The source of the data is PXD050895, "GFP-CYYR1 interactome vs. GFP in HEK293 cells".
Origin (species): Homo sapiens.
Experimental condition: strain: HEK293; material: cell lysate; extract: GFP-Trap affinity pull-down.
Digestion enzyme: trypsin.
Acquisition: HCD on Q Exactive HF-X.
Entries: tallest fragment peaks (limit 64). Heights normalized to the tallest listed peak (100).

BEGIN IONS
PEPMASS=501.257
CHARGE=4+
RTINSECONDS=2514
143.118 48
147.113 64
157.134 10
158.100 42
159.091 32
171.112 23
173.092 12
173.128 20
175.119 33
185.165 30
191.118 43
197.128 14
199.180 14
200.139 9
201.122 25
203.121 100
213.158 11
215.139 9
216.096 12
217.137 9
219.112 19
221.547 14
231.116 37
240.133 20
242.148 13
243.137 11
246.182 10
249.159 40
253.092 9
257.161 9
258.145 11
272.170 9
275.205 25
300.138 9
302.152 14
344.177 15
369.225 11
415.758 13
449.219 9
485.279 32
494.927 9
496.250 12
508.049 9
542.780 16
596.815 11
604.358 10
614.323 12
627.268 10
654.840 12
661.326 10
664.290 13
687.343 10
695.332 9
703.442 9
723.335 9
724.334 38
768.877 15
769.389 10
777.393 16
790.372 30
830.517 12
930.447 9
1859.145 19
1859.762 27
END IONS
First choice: MVAFNNQIDHEVTVEKK
Probability: 99%
Calculated monoisotopic mass: 2000.9990 Da; Intensity explained: 29%; Bond coverage: 9 of 16; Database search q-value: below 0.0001; Organism: Homo sapiens; Observed mass: 2000.999 Da; Order not shown by the fragments: M1-V2, N5-I8, H10-E11, T13-E15
Fragment matches:
203.121: a_2
147.113: y_1
231.116: b_2
485.279: y_8²⁺
275.205: y_2
542.780: y_9²⁺
777.393: y_13²⁺
768.877: y_13-NH3²⁺
302.152: b_3
654.840: y_11-NH3²⁺
604.358: y_5
449.219: b_4
703.442: y_6